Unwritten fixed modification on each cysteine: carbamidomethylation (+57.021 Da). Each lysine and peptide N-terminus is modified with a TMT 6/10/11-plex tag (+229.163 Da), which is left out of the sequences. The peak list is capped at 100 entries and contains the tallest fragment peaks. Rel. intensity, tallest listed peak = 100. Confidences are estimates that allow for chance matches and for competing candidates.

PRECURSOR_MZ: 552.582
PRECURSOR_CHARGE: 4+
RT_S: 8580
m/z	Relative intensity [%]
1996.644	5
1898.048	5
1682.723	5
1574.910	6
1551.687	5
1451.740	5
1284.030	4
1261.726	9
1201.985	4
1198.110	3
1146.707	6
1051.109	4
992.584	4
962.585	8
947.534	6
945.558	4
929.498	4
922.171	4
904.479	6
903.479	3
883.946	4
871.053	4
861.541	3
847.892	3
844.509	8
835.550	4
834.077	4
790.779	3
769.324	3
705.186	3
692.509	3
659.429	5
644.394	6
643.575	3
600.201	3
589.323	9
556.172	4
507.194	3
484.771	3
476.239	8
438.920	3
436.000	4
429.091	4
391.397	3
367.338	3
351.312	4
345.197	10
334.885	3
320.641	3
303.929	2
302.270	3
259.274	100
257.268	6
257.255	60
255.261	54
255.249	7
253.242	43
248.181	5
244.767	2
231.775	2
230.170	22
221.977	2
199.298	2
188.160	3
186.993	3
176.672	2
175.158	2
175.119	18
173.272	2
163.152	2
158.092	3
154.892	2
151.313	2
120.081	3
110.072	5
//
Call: DMIKDALTSLKER
Posterior probability: 0.99
Chemical formula: C88[13C]12H174N21[15N]3O28S; Cleavages seen: 8 of 12; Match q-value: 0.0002; Observed mass: 2206.299 Da
Matched peaks: 230.170 -> whole tag; 175.119 -> y1; 345.197 -> b1; 1261.726 -> y9; 589.323 -> b3; 476.239 -> b2; 844.509 -> y5-NH3; 962.585 -> y6; 1146.707 -> y8; 644.394 -> y3-NH3; 945.558 -> y6-NH3; 861.541 -> y5; 158.092 -> y1-NH3

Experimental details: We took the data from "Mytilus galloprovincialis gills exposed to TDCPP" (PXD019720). The sample is from Mytilus galloprovincialis. Recorded for this sample: run type: fraction series; material: gills; mixed conditions: control, solvent control (acetone) and TDCPP 10 µg/L at 7 and 28 days; extract: high pH reversed-phase peptide fraction; fraction: fraction 7. enzyme=trypsin. Spectra from LTQ Orbitrap Elite.